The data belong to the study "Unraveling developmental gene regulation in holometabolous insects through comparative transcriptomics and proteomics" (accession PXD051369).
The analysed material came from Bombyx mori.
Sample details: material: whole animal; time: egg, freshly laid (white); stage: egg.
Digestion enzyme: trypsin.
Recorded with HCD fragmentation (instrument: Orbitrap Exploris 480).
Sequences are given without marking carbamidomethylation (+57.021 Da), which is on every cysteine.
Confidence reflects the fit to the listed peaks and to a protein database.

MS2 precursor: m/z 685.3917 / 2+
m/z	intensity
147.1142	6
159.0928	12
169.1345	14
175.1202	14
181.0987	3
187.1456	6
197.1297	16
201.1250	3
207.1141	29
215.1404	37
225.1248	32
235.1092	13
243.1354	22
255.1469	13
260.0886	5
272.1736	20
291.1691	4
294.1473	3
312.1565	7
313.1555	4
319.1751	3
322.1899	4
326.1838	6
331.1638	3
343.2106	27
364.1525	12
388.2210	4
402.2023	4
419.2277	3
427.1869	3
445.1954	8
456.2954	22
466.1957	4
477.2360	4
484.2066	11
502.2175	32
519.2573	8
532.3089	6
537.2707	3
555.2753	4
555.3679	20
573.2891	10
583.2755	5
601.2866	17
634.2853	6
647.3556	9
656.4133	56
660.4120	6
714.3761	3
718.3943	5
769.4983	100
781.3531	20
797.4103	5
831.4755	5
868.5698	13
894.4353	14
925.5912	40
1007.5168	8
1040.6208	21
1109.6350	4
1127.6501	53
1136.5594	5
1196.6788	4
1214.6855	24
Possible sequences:
* [Acetyl]-LSSDGVLTVIAPR (likely, 75%)
* another sequence or form (long shot, 25%)
Assignments: 175.12 [y1], 272.17 [y2], 343.21 [y3], 456.30 [y4], 555.37 [y5], 656.41 [y6], 769.50 [y7], 868.57 [y8], 925.59 [y9], 1040.62 [y10], 1127.65 [y11], 1214.69 [y12], 243.14 [b2], 445.20 [b4], 502.22 [b5], 601.29 [b6], 714.38 [b7], 255.15 [y2-NH3], 326.18 [y3-NH3], 1109.64 [y11-H2O], 1196.68 [y12-H2O], 225.12 [b2-H2O], 312.16 [b3-H2O], 427.19 [b4-H2O], 484.21 [b5-H2O], 583.28 [b6-H2O], 797.41 [b8-H2O], 215.14 [a2], 573.29 [a6], 201.13 [internal-TV], 260.09 [internal-SDG]